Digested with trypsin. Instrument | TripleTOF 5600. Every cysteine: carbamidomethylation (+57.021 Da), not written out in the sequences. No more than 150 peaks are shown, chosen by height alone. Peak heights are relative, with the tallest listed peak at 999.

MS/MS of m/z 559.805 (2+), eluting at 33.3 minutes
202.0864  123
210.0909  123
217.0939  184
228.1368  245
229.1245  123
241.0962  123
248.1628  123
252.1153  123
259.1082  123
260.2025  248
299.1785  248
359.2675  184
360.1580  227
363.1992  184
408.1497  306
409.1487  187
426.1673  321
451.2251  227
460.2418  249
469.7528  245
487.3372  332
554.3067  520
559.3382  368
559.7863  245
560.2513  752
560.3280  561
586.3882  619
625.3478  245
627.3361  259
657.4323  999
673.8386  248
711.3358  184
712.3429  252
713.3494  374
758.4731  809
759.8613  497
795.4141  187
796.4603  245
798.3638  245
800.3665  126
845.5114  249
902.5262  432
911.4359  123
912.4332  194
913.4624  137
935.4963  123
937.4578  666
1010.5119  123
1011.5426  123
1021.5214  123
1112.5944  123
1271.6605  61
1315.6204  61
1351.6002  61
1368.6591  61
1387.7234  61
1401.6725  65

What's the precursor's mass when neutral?
1117.595 Da, obtained as 2 × (m/z − 1.00728).

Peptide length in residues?
The peptide is 11 residues long.

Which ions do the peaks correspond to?
y3 359.2675
y5 586.3882
y6 657.4323
y7 758.4731
y8 845.5114
y9 902.5262

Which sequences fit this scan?
ESGSTAVQVLK, 99%

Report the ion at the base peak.
Peak at m/z 657.4323, assigned y6: the last 6 residues (AVQVLK), charge 1+.

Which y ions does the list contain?
y3, y5, y6, y7, y8 and y9.